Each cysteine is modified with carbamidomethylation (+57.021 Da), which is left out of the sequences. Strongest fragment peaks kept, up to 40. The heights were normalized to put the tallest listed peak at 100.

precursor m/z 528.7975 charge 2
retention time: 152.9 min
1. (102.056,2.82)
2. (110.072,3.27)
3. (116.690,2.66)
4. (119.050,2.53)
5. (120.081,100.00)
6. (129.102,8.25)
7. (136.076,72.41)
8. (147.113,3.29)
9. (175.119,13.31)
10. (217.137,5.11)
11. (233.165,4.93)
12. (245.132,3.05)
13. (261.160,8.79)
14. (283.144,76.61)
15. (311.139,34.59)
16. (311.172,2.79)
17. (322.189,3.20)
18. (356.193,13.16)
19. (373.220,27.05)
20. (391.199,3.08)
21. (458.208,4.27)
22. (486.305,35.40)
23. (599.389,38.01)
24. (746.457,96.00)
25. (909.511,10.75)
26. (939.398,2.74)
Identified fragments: [(120.081, "imm. F"), (136.076, "imm. Y"), (175.119, "y1"), (233.165, "FL-CO internal"), (261.160, "FL internal"), (283.144, "a2"), (311.139, "b2"), (356.193, "y3-NH3"), (373.220, "y3"), (458.208, "b3"), (486.305, "y4"), (599.389, "y5"), (746.457, "y6")]
Proposed sequence: FYFLLPTR
Confidence: high
Modified residues: none
Mass error: +0.0 ppm
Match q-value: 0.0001
Stretches of unproven order: F1-Y2, P6-T7

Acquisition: The protein sample was treated with trypsin for digestion. The mass spectrometer was Q Exactive.